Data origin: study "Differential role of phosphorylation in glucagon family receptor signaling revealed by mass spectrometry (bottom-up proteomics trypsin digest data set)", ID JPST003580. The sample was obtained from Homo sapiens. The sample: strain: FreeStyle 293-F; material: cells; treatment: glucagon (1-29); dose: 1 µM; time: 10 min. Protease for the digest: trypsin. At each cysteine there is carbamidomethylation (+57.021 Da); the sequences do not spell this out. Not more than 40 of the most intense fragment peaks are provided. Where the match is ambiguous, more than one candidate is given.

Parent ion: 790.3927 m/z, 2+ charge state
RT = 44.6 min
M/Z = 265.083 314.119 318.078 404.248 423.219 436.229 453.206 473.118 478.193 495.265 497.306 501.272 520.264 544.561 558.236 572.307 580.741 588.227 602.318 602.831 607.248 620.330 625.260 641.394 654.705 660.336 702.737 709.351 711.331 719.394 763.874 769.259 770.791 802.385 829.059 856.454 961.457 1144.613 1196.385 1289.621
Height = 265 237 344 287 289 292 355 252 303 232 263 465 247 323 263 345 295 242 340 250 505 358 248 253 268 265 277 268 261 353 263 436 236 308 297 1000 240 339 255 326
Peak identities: 404.25 y4; 620.33 y6; 719.39 y7; 856.45 y8; 602.32 y11^2+; 478.19 b4; 625.26 b5; 1289.62 b11; 501.27 y5-H2O; 607.25 b5-H2O; 453.21 int(HVTD)
Shortlist:
- FNDTFVHVTDLSGK - 99%
Modifications: none
Elemental formula: C71H106N18O23
Calculated monoisotopic mass: 1578.7678 Da
Precursor error: +1.9 ppm
Explained intensity: 36%
Cleavages seen: 8 of 13
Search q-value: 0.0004
Source protein: Small ribosomal subunit protein uS11 (RPS14, P62263)
Location: 37-50
Taxon: Homo sapiens
Observed mass: 1578.771 Da
Order not fixed by the main ion series: F1-D3, T9-D10, S12-K14